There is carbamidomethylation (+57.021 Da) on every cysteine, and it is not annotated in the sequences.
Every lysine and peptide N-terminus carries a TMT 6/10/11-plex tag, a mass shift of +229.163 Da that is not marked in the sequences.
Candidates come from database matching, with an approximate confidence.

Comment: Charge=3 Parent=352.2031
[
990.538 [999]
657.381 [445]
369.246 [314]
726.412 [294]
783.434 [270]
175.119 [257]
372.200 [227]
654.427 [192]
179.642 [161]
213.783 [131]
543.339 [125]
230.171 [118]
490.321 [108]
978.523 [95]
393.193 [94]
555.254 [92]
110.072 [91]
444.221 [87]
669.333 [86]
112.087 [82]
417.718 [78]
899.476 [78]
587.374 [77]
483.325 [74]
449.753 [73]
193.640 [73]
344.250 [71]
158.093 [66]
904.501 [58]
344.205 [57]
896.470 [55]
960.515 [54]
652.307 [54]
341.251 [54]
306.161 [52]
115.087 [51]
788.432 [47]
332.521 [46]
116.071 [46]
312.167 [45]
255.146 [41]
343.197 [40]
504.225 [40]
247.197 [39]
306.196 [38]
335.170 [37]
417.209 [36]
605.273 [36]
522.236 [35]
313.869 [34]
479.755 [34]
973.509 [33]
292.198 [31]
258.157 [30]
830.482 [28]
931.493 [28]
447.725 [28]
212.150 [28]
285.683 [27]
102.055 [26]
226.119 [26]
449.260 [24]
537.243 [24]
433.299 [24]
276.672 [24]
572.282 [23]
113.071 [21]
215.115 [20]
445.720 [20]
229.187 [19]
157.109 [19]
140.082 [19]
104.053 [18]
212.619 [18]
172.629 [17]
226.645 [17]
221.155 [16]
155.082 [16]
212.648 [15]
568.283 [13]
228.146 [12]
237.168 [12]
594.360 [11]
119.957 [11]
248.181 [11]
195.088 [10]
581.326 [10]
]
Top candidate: RPQDGPR [confident, 99%]
PTMs: only the fixed ones
Chemical formula: C41[13C]4H76N15[15N]O13
Error: -0.7 ppm
Intensity explained: 27%
Backbone bonds with an ion: 6 of 6
Protein: Histone-lysine N-methyltransferase SETD1A (SETD1A, O15047)
Taxon: Homo sapiens
Order not shown by the fragments: none
Interpreted peaks: 175.119 -> y1, 444.221 -> y4, 572.282 -> y5, 669.333 -> y6, 335.170 -> y6^2, 193.640 -> b1^2, 483.325 -> b2, 306.196 -> b3^2, 726.412 -> b4, 783.434 -> b5, 157.109 -> y1-18, 158.093 -> y1-17, 255.146 -> y2-17, 312.167 -> y3-17, 555.254 -> y5-17, 652.307 -> y6-17, 594.360 -> b3-17, 112.087 -> immonium R-17, 230.171 -> whole tag

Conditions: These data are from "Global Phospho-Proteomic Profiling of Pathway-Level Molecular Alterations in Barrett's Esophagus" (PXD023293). Sample from Homo sapiens. Conditions of this sample: material: esophageal biopsy; multiplexed: Barrett's esophagus, paired adjacent normal and non-Barrett's control biopsies. The peptides result from digestion with trypsin. Spectrometer: Q Exactive HF-X. Where isotope peaks gave a fragment's charge, it was converted to its singly charged m/z.